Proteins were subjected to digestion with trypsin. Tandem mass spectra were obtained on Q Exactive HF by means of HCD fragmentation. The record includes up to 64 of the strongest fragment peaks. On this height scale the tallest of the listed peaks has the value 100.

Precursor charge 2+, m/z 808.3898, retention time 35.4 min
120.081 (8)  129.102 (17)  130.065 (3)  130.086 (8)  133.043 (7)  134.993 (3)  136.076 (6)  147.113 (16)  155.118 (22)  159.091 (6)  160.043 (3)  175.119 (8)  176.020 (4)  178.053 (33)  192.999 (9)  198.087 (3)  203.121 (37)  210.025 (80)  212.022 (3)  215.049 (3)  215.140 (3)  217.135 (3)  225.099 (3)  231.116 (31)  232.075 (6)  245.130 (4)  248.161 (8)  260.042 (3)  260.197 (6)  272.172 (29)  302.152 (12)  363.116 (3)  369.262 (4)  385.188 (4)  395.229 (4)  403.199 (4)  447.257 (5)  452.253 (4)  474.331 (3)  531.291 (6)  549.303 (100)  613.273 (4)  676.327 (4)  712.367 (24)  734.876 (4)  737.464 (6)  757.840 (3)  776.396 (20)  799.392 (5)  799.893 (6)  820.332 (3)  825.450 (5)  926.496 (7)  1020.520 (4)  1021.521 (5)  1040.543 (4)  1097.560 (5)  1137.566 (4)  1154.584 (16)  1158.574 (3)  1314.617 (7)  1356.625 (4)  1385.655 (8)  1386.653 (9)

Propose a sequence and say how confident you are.
VMAC(cam)GGNTLYPGFTK
Posterior probability: 0.99

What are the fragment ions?
120.081: Imm-F; 129.102: y(1)-H2O+; 130.086: y(1)-NH3+; 133.043: Imm-C(cam); 136.076: Imm-Y; 147.113: y(1)+; 203.121: a(2)+; 215.140: int(TL); 231.116: b(2)+; 232.075: int(AC(cam)); 248.161: y(2)+; 302.152: b(3)+; 363.116: int(MAC(cam)); 395.229: y(3)+; 403.199: int(PGFT); 452.253: y(4)+; 531.291: y(5)-H2O+; 549.303: y(5)+; 712.367: y(6)+; 825.450: y(7)+; 926.496: y(8)+; 1040.543: y(9)+; 1097.560: y(10)+; 1137.566: y(11)-NH3+; 1154.584: y(11)+; 1314.617: y(12)+; 1385.655: y(13)+; 1386.653: y(13)+ 13C

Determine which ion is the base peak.
At m/z 549.303 the ion is y(5)+, which denotes the last 5 residues (PGFTK), charge 1+.

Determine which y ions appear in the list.
y1, y2, y3, y4, y5, y6, y7, y8, y9, y10, y11, y12 and y13.

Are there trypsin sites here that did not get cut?
Zero missed sites.

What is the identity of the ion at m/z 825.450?
m/z 825.450 is y(7)+: the last 7 residues (LYPGFTK), charge 1+.